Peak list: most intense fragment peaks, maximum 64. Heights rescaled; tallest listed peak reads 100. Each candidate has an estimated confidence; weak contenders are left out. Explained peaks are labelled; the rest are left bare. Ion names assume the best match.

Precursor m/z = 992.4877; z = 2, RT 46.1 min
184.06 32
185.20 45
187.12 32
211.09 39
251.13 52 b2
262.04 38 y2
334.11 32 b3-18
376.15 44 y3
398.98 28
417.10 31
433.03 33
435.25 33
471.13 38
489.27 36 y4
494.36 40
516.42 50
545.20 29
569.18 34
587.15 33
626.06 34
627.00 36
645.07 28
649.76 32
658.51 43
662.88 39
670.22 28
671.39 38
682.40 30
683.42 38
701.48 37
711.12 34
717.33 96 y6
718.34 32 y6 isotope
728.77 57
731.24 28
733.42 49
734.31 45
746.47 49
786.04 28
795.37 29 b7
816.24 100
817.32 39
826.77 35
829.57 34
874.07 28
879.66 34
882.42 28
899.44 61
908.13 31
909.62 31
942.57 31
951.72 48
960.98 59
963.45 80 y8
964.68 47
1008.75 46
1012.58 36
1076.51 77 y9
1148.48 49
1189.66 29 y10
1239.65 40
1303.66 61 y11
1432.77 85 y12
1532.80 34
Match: YSTTVENLLM[Oxidation]VNNLNDK
Probability: 99%
Alternative assignments: -
Matched intensity: 26%
Bond coverage: 10 of 16
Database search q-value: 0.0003
Precursor neutral mass: 1982.961 Da
Order taken from the database: Y1-S2, T3-V5, M10-V11, D16-K17

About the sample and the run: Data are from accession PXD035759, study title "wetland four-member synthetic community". Sample details: organism: Ruminiclostridium cellulolyticum + Desulfovibrio vulgaris + Methanospirillum hungatei + Methanosaeta concilii; strain: H10 + Hildenborough + JF-1 + GP6; material: cells (quad-culture cell pellet); medium: modified VM medium with 10 g/L cellulose. The enzyme used for digestion was trypsin. For these measurements the instrument was LTQ Orbitrap Elite and fragmentation was done by HCD. Fragment m/z values are accurate only to about 0.5.